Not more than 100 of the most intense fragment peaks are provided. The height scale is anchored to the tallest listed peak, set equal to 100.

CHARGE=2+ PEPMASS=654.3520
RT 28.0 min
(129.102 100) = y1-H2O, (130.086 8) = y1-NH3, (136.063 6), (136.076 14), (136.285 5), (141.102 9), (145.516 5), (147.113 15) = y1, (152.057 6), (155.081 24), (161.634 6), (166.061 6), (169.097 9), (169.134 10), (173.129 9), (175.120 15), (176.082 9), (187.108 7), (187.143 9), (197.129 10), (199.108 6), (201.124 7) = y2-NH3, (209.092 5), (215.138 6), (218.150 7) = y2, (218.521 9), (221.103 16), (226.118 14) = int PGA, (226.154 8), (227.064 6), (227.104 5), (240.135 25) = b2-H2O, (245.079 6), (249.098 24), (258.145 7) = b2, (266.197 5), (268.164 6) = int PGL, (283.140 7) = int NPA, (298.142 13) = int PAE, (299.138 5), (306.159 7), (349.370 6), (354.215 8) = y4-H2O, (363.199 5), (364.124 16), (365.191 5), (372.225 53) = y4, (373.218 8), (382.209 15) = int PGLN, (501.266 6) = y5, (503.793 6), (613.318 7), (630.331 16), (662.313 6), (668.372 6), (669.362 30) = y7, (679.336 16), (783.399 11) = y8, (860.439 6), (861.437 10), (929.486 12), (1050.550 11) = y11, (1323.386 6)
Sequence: KEPGLNPAEPGAK
Probability correct: 99%
Mods: none; Chemical formula: C57H94N16O19; Calculated monoisotopic mass: 1306.6881 Da; Error: +1.0 ppm; Explained intensity: 46%; Cleavages seen: 7 of 12; Precursor neutral mass: 1306.689 Da; Residues the ladder does not order: K1-E2, P3-L5, P7-A8, P10-G11

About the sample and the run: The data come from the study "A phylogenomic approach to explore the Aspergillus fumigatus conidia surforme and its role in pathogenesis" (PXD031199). Conditions of this sample: material: conidial surface peptides (trypsin shaving); medium: potato dextrose agar. Protein cleavage by trypsin. Run on Q Exactive HF.